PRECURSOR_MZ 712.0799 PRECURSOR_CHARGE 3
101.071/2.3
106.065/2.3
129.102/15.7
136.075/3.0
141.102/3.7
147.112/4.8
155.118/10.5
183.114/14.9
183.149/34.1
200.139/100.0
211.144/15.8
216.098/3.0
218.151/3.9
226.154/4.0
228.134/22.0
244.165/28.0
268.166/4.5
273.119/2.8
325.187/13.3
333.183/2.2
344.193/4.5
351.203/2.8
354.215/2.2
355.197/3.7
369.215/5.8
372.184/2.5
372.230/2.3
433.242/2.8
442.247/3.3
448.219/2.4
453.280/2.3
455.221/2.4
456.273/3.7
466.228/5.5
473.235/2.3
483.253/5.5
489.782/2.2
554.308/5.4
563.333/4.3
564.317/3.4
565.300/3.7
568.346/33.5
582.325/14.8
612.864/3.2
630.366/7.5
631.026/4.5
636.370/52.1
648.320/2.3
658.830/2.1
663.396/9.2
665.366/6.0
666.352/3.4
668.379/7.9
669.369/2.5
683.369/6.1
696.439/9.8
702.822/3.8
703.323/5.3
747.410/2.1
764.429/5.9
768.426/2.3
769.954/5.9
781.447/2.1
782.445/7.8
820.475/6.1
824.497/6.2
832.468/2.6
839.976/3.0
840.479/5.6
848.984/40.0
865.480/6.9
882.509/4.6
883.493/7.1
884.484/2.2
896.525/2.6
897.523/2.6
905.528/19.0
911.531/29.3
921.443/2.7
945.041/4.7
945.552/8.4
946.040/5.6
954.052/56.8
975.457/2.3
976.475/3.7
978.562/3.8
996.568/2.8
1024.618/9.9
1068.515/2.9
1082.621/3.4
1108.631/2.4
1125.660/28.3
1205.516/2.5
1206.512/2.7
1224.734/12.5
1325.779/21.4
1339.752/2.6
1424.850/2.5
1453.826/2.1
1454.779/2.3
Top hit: NLPLGTNVTVTISQKPVQPK
ID confidence: confident, 99%
Mods: none; Formula: C95H164N26O29; From protein: Lipoprotein (Amuc_0524, B2UNZ2); Position in protein: 241-260; Neutral mass: 2133.218 Da
Interpreted peaks:
147.112,y1
244.165,y2
372.230,y3
568.346,y5
696.439,y6
824.497,y7
911.531,y8
456.273,y8++
1024.618,y9
1125.660,y10
563.333,y10++
1224.734,y11
612.864,y11++
1325.779,y12
663.396,y12++
1424.850,y13
769.954,y14++
820.475,y15++
848.984,y16++
905.528,y17++
954.052,y18++
636.370,y18+++
228.134,b2
325.187,b3
832.468,b16++
946.040,b18++
129.102,y1-H2O
226.154,y2-H2O
354.215,y3-H2O
355.197,y3-NH3
453.280,y4-H2O
1108.631,y10-NH3
839.976,y16-H2O++
840.479,y16-NH3++
896.525,y17-H2O++
945.041,y18-H2O++
945.552,y18-NH3++
200.139,a2
183.149,internal-LP-CO
211.144,internal-LP
216.098,internal-TN
268.166,internal-PLG
273.119,internal-GTN
344.193,internal-SQK
369.215,internal-PLGT
483.253,internal-PLGTN
582.325,internal-PLGTNV
101.071,Q immonium

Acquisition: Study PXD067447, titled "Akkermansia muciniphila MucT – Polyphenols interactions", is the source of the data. The sample was prepared from Akkermansia muciniphila ATCC BAA-835. The enzyme used for digestion was trypsin. Instrument: Orbitrap Exploris 480; fragmentation: HCD.